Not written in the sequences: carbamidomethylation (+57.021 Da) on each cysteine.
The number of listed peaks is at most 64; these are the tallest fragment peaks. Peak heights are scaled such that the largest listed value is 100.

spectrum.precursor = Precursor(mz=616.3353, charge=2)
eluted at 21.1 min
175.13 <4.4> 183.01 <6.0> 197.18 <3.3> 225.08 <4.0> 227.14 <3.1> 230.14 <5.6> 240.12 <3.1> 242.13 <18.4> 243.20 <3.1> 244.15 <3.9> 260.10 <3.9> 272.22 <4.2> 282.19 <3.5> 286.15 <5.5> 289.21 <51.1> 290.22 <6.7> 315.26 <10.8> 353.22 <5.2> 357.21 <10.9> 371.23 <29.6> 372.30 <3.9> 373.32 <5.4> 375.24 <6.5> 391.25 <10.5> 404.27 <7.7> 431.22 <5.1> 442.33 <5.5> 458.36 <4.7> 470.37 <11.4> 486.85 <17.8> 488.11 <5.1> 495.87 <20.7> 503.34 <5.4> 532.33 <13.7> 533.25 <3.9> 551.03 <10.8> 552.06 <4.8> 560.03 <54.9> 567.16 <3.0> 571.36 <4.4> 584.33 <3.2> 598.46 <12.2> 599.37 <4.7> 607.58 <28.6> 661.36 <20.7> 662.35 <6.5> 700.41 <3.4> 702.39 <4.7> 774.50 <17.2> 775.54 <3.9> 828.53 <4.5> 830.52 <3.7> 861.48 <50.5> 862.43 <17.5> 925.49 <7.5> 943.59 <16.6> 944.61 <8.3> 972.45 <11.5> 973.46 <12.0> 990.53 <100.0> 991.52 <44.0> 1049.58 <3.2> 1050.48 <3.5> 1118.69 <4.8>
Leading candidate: LKESLEKDNR (prob. 0.99)
PTMs: none
Elemental formula: C51H90N16O19
Error: -0.6 ppm
Cleavages seen: 9 of 9
Marked peaks:
175.13 <4.4>[y1] 183.01 <6.0>[unassigned] 197.18 <3.3>[unassigned] 225.08 <4.0>[unassigned] 227.14 <3.1>[unassigned] 230.14 <5.6>[unassigned] 240.12 <3.1>[unassigned] 242.13 <18.4>[b2] 243.20 <3.1>[unassigned] 244.15 <3.9>[unassigned] 260.10 <3.9>[unassigned] 272.22 <4.2>[y2-NH3] 282.19 <3.5>[unassigned] 286.15 <5.5>[unassigned] 289.21 <51.1>[y2] 290.22 <6.7>[unassigned] 315.26 <10.8>[unassigned] 353.22 <5.2>[b3-H2O] 357.21 <10.9>[unassigned] 371.23 <29.6>[b3] 372.30 <3.9>[b3+i] 373.32 <5.4>[unassigned] 375.24 <6.5>[unassigned] 391.25 <10.5>[unassigned] 404.27 <7.7>[y3] 431.22 <5.1>[unassigned] 442.33 <5.5>[unassigned] 458.36 <4.7>[b4] 470.37 <11.4>[unassigned] 486.85 <17.8>[y8-H2O²⁺] 488.11 <5.1>[unassigned] 495.87 <20.7>[y8²⁺] 503.34 <5.4>[unassigned] 532.33 <13.7>[y4] 533.25 <3.9>[y4+i] 551.03 <10.8>[y9-H2O²⁺] 552.06 <4.8>[unassigned] 560.03 <54.9>[y9²⁺] 567.16 <3.0>[unassigned] 571.36 <4.4>[b5] 584.33 <3.2>[unassigned] 598.46 <12.2>[unassigned] 599.37 <4.7>[unassigned] 607.58 <28.6>[precursor-H2O²⁺] 661.36 <20.7>[y5] 662.35 <6.5>[y5+i] 700.41 <3.4>[b6] 702.39 <4.7>[unassigned] 774.50 <17.2>[y6] 775.54 <3.9>[y6+i] 828.53 <4.5>[b7] 830.52 <3.7>[unassigned] 861.48 <50.5>[y7] 862.43 <17.5>[y7+i] 925.49 <7.5>[b8-H2O] 943.59 <16.6>[b8] 944.61 <8.3>[b8+i] 972.45 <11.5>[y8-H2O] 973.46 <12.0>[y8-NH3] 990.53 <100.0>[y8] 991.52 <44.0>[y8+i] 1049.58 <3.2>[unassigned] 1050.48 <3.5>[unassigned] 1118.69 <4.8>[y9]

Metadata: Experimental condition: organism: enrichment culture (Acetobacterium wieringae and Comamonas sp.); material: cells; medium: H2/bicarbonate minimal medium; treatment: isoprene; time: 10 days. Protein cleavage by trypsin. Instrument = Orbitrap Fusion Lumos; fragmentation = HCD. Low-resolution MS/MS; allow 0.5 m/z on fragment masses.